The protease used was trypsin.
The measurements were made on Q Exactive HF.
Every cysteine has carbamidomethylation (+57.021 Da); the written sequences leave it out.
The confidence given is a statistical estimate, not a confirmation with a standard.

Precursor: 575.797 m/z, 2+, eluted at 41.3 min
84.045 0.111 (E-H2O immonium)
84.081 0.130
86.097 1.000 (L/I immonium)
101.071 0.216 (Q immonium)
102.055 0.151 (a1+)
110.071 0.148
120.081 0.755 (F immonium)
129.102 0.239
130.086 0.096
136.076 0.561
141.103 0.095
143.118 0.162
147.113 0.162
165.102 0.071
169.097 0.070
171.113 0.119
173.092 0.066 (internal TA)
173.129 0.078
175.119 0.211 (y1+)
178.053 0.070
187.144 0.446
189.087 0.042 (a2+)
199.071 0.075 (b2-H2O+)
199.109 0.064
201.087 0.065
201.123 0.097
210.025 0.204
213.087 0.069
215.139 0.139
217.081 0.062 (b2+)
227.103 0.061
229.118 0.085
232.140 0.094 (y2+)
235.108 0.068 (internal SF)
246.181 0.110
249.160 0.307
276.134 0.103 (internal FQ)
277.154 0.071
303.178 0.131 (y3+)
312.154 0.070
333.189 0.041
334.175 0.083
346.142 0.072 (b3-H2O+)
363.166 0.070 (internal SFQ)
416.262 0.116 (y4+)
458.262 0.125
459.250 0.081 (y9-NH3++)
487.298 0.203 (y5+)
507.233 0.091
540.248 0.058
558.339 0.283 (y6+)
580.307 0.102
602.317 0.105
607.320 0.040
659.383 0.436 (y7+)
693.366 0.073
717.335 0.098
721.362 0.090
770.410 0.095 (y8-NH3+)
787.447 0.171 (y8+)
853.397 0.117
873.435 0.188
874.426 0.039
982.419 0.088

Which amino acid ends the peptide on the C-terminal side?
Arginine, R.

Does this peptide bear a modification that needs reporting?
None to report.

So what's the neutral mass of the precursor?
1149.579 Da [(m/z − 1.00728) × 2].

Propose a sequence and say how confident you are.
{"ESFQTAALAGR": 0.99}